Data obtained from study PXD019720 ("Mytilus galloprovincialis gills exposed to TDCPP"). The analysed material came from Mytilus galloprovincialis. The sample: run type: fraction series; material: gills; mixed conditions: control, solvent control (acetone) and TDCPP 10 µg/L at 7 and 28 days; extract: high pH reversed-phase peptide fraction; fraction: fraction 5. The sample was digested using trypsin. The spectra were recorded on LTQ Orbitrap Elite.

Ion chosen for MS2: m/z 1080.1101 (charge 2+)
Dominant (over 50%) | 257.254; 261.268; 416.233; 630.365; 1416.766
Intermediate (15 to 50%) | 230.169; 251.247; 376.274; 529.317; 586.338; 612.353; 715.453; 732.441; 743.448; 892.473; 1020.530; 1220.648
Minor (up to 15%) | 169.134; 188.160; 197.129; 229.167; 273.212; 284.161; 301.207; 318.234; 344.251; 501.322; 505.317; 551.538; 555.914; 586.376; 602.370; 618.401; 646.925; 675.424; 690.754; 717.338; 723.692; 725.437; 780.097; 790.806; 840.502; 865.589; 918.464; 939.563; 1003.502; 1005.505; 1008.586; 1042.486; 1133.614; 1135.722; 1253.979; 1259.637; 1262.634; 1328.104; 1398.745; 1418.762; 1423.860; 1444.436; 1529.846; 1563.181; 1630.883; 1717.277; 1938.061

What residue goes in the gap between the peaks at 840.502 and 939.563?
Gap: 99.061 | Match: valine (V) | Residue mass: 99.068

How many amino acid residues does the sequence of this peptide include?
Its length is 16 residues.

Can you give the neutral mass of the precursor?
Take the m/z, subtract 1.00728, multiply what remains by 2, and you get 2158.206 Da.

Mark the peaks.
y(1)+ +K[+229.1629] at 376.274, y(2)+ +E at 505.317, y(3)+ +L at 618.401, y(4)+ +G at 675.424, y(5)+ +G at 732.441, y(6)+ +C[+57.0215] at 892.473, y(7)+ +Q at 1020.530, y(8)+ +L at 1133.614, y(9)+ +S at 1220.648, y(11)+ +PV at 1416.766, y(12)+ +I at 1529.846, b(1)+ +[+229.1629]-A at 301.207, b(2)+ +D at 416.233, b(3)+ +I at 529.317, b(4)+ +T at 630.365, b(5)+ +I at 743.448, b(6)+ +P at 840.502, b(7)+ +V at 939.563, y(7)-NH3+ at 1003.502, y(11)-H2O+ at 1398.745, b(4)-H2O+ at 612.353, b(5)-H2O+ at 725.437, b(8)-H2O+ at 1008.586, a(1)+ at 273.212, a(3)+ at 501.322, a(4)+ at 602.370, a(5)+ at 715.453, int(PV-CO) at 169.134, int(PV) at 197.129, int(PVS) at 284.161, tag ion at 230.169

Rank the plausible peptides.
[+229.1629]-ADITIPVSLQC[+57.0215]GGLEK[+229.1629]
Confidence: confident, 99%
Alternative assignments: n/a